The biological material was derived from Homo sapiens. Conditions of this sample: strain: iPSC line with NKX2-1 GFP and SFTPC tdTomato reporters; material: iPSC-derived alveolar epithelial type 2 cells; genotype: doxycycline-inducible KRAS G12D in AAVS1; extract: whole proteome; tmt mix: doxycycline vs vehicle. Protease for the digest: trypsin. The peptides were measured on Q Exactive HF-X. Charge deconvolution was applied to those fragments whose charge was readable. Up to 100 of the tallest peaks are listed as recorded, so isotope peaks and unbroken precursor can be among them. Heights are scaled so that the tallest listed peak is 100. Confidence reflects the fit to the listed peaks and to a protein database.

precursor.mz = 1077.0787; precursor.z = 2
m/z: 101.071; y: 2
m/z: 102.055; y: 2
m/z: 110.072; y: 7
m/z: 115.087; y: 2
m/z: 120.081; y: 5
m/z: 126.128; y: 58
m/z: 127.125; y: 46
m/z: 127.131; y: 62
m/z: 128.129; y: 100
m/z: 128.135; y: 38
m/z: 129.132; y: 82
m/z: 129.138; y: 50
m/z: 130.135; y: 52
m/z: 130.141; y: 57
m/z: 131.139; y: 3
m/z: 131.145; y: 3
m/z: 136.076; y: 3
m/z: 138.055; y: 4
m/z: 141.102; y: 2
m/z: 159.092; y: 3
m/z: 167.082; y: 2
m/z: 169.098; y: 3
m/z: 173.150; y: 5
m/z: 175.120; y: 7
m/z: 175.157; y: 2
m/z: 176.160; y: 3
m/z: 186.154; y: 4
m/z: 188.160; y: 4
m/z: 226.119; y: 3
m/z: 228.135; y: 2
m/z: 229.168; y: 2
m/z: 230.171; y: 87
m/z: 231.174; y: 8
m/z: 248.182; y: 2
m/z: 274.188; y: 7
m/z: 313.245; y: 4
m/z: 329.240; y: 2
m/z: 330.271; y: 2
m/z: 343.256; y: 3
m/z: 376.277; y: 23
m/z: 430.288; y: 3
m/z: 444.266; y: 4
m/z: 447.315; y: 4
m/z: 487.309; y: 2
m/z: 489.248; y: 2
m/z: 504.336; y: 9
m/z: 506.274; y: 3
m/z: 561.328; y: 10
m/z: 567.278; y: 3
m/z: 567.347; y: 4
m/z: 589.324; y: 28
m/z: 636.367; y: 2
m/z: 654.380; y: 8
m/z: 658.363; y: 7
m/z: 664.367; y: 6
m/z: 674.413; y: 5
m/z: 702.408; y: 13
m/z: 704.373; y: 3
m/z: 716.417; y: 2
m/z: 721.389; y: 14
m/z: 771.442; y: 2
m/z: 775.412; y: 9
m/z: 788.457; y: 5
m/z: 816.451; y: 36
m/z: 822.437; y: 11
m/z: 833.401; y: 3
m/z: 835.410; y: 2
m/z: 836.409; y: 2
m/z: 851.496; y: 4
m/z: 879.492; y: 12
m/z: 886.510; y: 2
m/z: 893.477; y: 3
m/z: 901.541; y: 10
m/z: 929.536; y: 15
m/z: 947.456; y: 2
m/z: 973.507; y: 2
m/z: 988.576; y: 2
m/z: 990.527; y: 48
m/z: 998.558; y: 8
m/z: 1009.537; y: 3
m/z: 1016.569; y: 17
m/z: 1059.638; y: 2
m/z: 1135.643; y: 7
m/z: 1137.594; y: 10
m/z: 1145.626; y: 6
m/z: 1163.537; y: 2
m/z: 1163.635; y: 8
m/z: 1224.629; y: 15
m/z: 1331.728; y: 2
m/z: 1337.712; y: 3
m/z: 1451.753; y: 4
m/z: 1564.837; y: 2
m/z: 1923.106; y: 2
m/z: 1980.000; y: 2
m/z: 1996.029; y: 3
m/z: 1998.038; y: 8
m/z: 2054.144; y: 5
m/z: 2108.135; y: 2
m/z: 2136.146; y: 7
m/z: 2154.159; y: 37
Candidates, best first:
- (tmt)-MK(succ)LNISFPATGC(cam)QK(tmt), highly likely, 90%
Modified residues: a TMT 6/10/11-plex tag on the N-terminus, succinylation on K2, carbamidomethylation on C12 and a TMT 6/10/11-plex tag on K14; Elemental formula: C89[13C]8H159N21[15N]2O27S2; Monoisotopic mass: 2152.1426 Da; Cleavages seen: 12 of 13; Measured neutral mass: 2152.143 Da
Peak identities: 376.277 y_1; 504.336 y_2; 664.367 y_3; 721.389 y_4; 822.437 y_5; 893.477 y_6; 990.527 y_7; 1137.594 y_8; 1224.629 y_9; 1337.712 y_10; 1451.753 y_11; 1564.837 y_12; 589.324 b_2; 702.408 b_3; 816.451 b_4; 929.536 b_5; 1016.569 b_6; 1163.635 b_7; 1331.728 b_9; 487.309 y_2-NH3; 973.507 y_7-NH3; 998.558 b_6-H2O; 1145.626 b_7-H2O; 561.328 a_2; 674.413 a_3; 788.457 a_4; 901.541 a_5; 988.576 a_6; 1135.643 a_7; 141.102 internal-PA-CO; 169.098 internal-PA; 228.135 internal-LN; 101.071 imm(Q); 120.081 imm(F); 230.171 cleaved tag; 126.128 reporter ion; 127.125 reporter ion; 127.131 reporter ion; 128.129 reporter ion; 128.135 reporter ion; 129.132 reporter ion; 129.138 reporter ion; 130.135 reporter ion; 130.141 reporter ion; 131.139 reporter ion; 131.145 reporter ion; 231.174 cleaved tag iso1